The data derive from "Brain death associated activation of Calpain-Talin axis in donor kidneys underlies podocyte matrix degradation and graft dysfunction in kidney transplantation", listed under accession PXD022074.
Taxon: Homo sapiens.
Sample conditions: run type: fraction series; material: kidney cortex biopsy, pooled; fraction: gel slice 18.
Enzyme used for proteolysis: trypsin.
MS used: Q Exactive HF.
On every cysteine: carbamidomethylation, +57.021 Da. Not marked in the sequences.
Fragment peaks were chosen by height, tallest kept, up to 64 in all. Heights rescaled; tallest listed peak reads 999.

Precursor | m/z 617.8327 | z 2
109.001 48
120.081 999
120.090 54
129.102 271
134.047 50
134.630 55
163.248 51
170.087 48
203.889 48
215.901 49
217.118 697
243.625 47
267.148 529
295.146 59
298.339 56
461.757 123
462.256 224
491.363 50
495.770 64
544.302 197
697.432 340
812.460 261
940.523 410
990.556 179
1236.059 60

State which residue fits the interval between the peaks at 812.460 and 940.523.
For a gap of 128.063, the match is glutamine (Q), with residue mass 128.059.

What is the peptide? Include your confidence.
FFQDKRPVPT
Assignment confidence: 99%
Alternative assignments: none in contention

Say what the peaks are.
217.118: y2, 697.432: y6, 812.460: y7, 940.523: y8, 544.302: y9 2+, 295.146: b2, 461.757: y8-H2O 2+, 462.256: y8-NH3 2+, 267.148: a2, 120.081: immonium F